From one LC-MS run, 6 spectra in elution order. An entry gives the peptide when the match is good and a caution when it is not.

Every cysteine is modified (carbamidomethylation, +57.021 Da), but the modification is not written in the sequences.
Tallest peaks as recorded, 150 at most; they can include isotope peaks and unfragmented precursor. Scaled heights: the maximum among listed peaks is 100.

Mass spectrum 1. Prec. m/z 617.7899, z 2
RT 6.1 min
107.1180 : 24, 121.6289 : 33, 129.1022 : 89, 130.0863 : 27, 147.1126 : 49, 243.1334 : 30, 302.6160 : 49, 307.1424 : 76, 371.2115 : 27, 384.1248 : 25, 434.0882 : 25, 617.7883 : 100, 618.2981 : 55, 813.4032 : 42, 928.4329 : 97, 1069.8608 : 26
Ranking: {"IERPTTDDCK": "highly likely"}
Mods: only the fixed ones; Error: -0.6 ppm; Share of listed intensity explained: 66%
Assigned peaks: 617.7883 = precursor(2+), 928.4329 = b8, 129.1022 = y1-H2O, 307.1424 = y2, 147.1126 = y1, 813.4032 = b7, 243.1334 = b2, 130.0863 = y1-NH3

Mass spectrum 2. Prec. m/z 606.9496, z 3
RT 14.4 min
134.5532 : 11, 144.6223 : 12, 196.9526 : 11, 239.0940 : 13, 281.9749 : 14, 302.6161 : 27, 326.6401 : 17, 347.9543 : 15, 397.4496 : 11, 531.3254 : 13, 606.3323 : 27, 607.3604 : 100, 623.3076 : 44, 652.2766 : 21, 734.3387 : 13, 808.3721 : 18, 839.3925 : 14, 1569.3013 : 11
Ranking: {"RHNEDVGTATDPSTYR": "highly likely"}
Mods: none; Error: -1.3 ppm; Share of listed intensity explained: 29%
Assigned peaks: 623.3076 = y5, 652.2766 = b5, 808.3721 = b7, 326.6401 = b5(2+), 839.3925 = y7

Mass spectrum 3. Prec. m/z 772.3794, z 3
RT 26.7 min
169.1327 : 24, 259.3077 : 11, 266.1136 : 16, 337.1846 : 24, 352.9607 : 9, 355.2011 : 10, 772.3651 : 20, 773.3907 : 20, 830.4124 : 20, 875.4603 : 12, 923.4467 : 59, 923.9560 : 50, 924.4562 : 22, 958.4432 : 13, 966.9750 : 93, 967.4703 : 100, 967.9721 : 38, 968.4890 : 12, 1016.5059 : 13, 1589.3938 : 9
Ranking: {"EGPVSGENNSALREPATASSSVR": "about even"}
Assigned peaks: 967.4703 = y19(2+)+i, 966.9750 = y19(2+), 923.4467 = y18(2+), 923.9560 = y18(2+)+i, 967.9721 = y19(2+)+2i, 924.4562 = y18(2+)+2i, 830.4124 = y16(2+), 266.1136 = b3-H2O, 958.4432 = y19-NH3(2+), 1016.5059 = y20(2+), 875.4603 = y9

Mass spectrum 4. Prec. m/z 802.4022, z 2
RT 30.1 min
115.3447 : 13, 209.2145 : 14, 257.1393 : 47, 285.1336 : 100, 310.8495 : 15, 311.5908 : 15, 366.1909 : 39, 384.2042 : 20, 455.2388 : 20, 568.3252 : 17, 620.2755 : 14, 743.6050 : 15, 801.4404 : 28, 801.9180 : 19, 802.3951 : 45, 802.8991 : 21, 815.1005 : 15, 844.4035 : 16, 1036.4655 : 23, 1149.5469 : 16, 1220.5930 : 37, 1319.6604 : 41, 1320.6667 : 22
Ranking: {"HFVALSTNEEEVTK": "highly likely"}
Mods: none; Error: +0.6 ppm; Share of listed intensity explained: 75%
Assigned peaks: 285.1336 = b2, 257.1393 = a2, 802.3951 = precursor(2+), 1319.6604 = y12, 366.1909 = b3-H2O, 1220.5930 = y11, 1036.4655 = y9, 1320.6667 = y12+i, 802.8991 = precursor(2+)+i, 455.2388 = b4, 384.2042 = b3, 568.3252 = b5, 1149.5469 = y10, 620.2755 = b11-H2O(2+)

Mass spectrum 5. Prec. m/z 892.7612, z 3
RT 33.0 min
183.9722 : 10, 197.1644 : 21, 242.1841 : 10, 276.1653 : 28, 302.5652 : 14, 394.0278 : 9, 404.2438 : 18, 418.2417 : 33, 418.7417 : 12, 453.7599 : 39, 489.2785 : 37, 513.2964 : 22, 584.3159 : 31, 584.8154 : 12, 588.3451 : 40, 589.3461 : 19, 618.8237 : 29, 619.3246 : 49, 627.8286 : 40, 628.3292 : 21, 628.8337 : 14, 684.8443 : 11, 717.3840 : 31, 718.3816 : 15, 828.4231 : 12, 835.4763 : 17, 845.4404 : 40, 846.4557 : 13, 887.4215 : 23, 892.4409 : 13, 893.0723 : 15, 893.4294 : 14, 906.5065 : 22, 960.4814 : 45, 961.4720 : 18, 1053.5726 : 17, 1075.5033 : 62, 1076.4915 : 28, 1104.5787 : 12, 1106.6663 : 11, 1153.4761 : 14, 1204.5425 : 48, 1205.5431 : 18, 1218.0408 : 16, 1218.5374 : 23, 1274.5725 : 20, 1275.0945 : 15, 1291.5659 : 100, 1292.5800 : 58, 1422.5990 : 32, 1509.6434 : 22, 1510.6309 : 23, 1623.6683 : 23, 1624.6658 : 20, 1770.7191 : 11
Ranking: {"KILQQSHAFNSMSEDDQEVNVTR": "almost certain"}
Mods: none; Error: +0.3 ppm; Share of listed intensity explained: 79%
Assigned peaks: 1291.5659 = y11, 1075.5033 = y9, 1292.5800 = y11+i, 619.3246 = b11-NH3(2+), 1204.5425 = y10, 960.4814 = y8, 845.4404 = y7, 627.8286 = b11(2+), 588.3451 = y5, 453.7599 = b8(2+), 489.2785 = y4, 418.2417 = b7(2+), 1422.5990 = y12, 717.3840 = y6, 584.3159 = b10(2+), 618.8237 = b11-H2O(2+), 276.1653 = y2, 1623.6683 = y14, 1218.5374 = y21(2+)+i, 1509.6434 = y13, 906.5065 = b8, 628.3292 = b11(2+)+i, 1274.5725 = y22(2+), 1624.6658 = y14+i, 589.3461 = y5+i, 1205.5431 = y10+i, 835.4763 = b7, 1053.5726 = b9, 1218.0408 = y21(2+), 718.3816 = y6+i, 628.8337 = b11(2+)+2i, 828.4231 = y7-NH3, 418.7417 = b7(2+)+i, 584.8154 = b10(2+)+i, 684.8443 = b12-NH3(2+), 1770.7191 = y15, 242.1841 = b2

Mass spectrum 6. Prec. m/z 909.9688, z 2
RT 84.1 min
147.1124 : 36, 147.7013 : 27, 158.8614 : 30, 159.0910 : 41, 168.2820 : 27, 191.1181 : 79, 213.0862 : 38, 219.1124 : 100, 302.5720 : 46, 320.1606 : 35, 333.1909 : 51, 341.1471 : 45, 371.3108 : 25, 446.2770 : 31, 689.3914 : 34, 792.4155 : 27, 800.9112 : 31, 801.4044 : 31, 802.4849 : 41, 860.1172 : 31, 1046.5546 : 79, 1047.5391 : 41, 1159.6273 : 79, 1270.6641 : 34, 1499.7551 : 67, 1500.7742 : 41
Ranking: {"AFTPDQLEDLSGVLWK": "almost certain"}
Mods: none; Error: +1.7 ppm; Share of listed intensity explained: 74%
Assigned peaks: 219.1124 = b2, 1046.5546 = y9, 191.1181 = a2, 1159.6273 = y10, 1499.7551 = y13, 333.1909 = y2, 341.1471 = int(PDQ), 802.4849 = y7, 159.0910 = imm(W), 213.0862 = int(PD), 147.1124 = y1, 320.1606 = b3, 689.3914 = y6, 1270.6641 = y11-NH3, 446.2770 = y3, 800.9112 = y14(2+), 792.4155 = y14-NH3(2+)

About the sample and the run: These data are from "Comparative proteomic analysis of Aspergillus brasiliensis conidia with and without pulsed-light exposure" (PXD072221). This one is from Aspergillus brasiliensis CBS 101740. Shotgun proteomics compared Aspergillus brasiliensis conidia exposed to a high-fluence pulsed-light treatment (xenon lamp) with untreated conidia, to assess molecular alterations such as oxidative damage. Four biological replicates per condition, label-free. Recorded for this sample: strain: CBS 101740; material: conidia; treatment: pulsed light; dose: 1.24 J/cm2. Proteins were subjected to digestion with trypsin. The peptides were measured on Q Exactive HF.